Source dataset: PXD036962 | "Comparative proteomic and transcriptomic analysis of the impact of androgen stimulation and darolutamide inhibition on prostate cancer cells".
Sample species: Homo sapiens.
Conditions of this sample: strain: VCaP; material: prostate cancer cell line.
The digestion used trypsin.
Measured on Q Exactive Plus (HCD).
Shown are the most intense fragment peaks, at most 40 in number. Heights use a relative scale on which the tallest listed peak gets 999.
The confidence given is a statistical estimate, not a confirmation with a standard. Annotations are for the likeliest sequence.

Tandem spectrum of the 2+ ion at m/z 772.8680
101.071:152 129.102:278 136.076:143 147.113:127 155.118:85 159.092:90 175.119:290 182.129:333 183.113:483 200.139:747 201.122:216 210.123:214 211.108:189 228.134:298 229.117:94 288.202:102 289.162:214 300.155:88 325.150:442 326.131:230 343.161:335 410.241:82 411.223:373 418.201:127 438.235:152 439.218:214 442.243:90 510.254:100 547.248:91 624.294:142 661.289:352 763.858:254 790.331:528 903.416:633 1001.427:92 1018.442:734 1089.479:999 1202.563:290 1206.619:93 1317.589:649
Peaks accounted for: a1 at 101.071, y1 at 175.119, a2 at 200.139, int. DI-CO at 201.122, b2-H2O at 210.123, b2-NH3 at 211.108, b2 at 228.134, int. DI at 229.117, y2 at 289.162, int. DIA at 300.155, b3-H2O at 325.150, b3-NH3 at 326.131, b3 at 343.161, y3 at 418.201, b4-H2O at 438.235, b4-NH3 at 439.218, b5-NH3 at 510.254, y4 at 547.248, b6-H2O at 624.294, y5 at 661.289, precursor-H2O^2+ at 763.858, y6 at 790.331, y7 at 903.416, y8 at 1018.442, y9 at 1089.479, y10 at 1202.563, y11 at 1317.589
Matches:
#1 QVDIADIENEENR [99%]
Molecular formula: C62H101N19O27 | Share of listed intensity explained: 79% | Protein: NBAS subunit of NRZ tethering complex (NBAS, A2RRP1) | Position in protein: 2144-2156 | Organism: Homo sapiens | Neutral mass: 1543.721 Da | Order not fixed by the main ion series: Q1-V2